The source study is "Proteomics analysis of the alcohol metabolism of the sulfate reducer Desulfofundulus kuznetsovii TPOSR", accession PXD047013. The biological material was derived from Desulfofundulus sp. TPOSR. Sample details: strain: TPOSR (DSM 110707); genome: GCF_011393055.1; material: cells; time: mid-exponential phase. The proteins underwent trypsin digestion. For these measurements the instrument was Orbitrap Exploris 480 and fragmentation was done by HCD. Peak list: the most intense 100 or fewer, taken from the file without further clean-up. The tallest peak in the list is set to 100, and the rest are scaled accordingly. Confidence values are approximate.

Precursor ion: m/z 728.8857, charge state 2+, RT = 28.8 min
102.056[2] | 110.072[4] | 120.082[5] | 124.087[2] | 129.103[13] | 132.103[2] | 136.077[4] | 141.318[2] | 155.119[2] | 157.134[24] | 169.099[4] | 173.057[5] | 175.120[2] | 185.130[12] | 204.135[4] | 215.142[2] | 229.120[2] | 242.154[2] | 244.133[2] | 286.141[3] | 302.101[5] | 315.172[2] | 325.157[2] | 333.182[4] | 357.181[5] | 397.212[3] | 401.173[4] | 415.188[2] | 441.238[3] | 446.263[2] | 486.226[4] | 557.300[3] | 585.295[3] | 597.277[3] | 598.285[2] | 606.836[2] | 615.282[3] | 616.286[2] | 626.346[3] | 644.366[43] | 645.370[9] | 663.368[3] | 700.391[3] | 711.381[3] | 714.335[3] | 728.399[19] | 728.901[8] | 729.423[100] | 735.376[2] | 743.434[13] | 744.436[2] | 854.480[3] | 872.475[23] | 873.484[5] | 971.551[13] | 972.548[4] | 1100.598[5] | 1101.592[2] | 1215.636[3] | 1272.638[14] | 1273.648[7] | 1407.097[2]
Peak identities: 204.14 -> y(2) +GK, 333.18 -> y(3) +E, 446.26 -> y(4) +L, 644.37 -> y(6) +PT, 743.43 -> y(7) +V, 872.48 -> y(8) +E, 971.55 -> y(9) +V, 1100.60 -> y(10) +E, 1215.64 -> y(11) +D, 1272.64 -> y(12) +G, 185.13 -> b(2) +AL, 242.15 -> b(3) +G, 357.18 -> b(4) +D, 486.23 -> b(5) +E, 585.30 -> b(6) +V, 714.34 -> b(7) +E, 129.10 -> y(1)-H2O, 315.17 -> y(3)-H2O, 626.35 -> y(6)-H2O, 854.48 -> y(8)-H2O, 157.13 -> a(2), 557.30 -> a(6), 173.06 -> internal GD, 215.14 -> internal TL, 229.12 -> internal EV, 286.14 -> internal LGD, 302.10 -> internal GDE, 415.19 -> internal LGDE, 441.24 -> internal PTLE, 102.06 -> E immonium, 645.37 -> y(6) 13C, 744.44 -> y(7) 13C, 873.48 -> y(8) 13C, 972.55 -> y(9) 13C, 1101.59 -> y(10) 13C, 1273.65 -> y(12) 13C
Peptide matches:
#1 ALGDEVEVPTLEGK, probability 99%
Mods: none | Chemical formula: C63H105N15O24 | Precursor mass error: +7.7 ppm | Share of listed intensity explained: 57% | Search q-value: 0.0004 | Observed mass: 1455.757 Da | Specificity: one end was not made by the enzyme | Residues the ladder does not order: A1-L2, P9-T10, G13-K14